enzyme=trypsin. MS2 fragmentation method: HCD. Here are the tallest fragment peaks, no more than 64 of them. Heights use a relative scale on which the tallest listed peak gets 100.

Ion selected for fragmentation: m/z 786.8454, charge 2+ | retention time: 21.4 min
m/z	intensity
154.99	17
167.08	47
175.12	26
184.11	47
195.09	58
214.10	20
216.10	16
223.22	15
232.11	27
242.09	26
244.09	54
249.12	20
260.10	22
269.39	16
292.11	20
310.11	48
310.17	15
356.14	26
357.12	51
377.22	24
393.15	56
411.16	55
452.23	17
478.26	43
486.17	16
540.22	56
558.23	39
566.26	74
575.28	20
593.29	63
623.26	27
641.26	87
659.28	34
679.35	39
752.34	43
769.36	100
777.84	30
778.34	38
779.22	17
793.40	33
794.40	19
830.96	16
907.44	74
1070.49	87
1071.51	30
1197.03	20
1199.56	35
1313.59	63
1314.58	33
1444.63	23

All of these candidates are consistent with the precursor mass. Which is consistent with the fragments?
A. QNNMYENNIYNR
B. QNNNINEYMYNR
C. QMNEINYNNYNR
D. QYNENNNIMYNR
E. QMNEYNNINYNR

Option E: QMNEYNNINYNR. b and y ions with a match: 5 for A, 3 for B, 8 for C, 3 for D and 11 for E.

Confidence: secure
Annotated peaks: y1 = 175.12, a2 = 232.11, b2-H2O = 242.09, b2 = 260.10, b3-H2O = 356.14, b3-NH3 = 357.12, y3 = 452.23, b4-NH3 = 486.17, y4 = 566.26, y5 = 679.35, precursor-H2O^2 = 777.84, precursor-NH3^2 = 778.34, y6 = 793.40, y7 = 907.44, y8 = 1070.49, y9 = 1199.56, y10 = 1313.59, y11 = 1444.63